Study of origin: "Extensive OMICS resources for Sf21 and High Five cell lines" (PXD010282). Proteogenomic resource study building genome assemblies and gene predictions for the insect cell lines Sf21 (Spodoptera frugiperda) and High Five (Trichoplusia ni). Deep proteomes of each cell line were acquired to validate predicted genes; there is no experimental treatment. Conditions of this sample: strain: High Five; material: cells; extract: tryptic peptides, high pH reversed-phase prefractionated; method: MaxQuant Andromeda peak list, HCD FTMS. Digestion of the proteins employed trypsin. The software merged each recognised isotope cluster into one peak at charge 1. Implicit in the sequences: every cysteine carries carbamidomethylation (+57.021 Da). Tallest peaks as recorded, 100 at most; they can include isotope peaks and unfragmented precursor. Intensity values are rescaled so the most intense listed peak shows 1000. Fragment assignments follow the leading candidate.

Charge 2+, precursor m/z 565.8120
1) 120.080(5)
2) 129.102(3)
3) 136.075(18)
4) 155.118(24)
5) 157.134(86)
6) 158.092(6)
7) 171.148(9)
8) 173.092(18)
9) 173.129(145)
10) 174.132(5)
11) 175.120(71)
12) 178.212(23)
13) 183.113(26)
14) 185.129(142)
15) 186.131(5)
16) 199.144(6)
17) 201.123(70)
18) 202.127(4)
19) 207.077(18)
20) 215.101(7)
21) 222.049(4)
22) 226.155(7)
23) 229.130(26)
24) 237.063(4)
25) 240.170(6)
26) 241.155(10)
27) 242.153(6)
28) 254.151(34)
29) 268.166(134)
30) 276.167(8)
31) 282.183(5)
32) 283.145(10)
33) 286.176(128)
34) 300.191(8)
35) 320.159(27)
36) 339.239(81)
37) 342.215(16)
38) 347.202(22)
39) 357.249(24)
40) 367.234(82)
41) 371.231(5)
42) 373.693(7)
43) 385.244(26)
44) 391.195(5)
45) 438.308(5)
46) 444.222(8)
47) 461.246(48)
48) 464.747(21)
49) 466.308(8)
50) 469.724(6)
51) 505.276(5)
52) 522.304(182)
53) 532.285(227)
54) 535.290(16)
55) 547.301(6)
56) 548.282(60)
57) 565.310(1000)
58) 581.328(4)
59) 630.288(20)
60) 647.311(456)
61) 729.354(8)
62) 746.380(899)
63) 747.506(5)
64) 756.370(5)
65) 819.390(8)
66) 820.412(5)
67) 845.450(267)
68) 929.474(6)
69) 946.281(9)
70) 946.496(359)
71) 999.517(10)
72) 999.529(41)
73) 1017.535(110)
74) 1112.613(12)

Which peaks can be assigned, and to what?
157.134 (a(2)), 158.092 (y(1)-NH3), 171.148 (int(VV-CO)), 173.092 (int(AT)), 173.129 (int(TV-CO)), 174.132 (int(TV-CO) M+1), 175.120 (y(1)), 183.113 (int(TV-H2O)), 185.129 (b(2)), 186.131 (b(2) M+1), 199.144 (int(VV)), 201.123 (int(TV)), 202.127 (int(TV) M+1), 215.101 (int(VD)), 268.166 (b(3)-H2O), 276.167 (y(2)), 282.183 (int(TVV-H2O)), 286.176 (b(3)), 300.191 (int(TVV)), 347.202 (y(3)), 357.249 (a(4)), 367.234 (b(4)-H2O), 371.231 (int(ATVV)), 373.693 (y(7)++), 385.244 (b(4)), 444.222 (y(4)-NH3), 461.246 (y(4)), 464.747 (y(9)-H2O++), 532.285 (y(5)), 581.328 (b(6)-H2O), 630.288 (y(6)-NH3), 647.311 (y(6)), 729.354 (y(7)-NH3), 746.380 (y(7)), 845.450 (y(8)), 929.474 (y(9)-NH3), 946.496 (y(9)), 999.517 (y(10)-H2O), 1017.535 (y(10))

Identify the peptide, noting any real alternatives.
LATVVDANATR 0.99

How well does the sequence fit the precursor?
The m/z should be 565.8118 in theory, so the error is +0.3 ppm.

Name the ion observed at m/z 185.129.
m/z 185.129 is b(2): the first 2 residues (LA), charge 1+.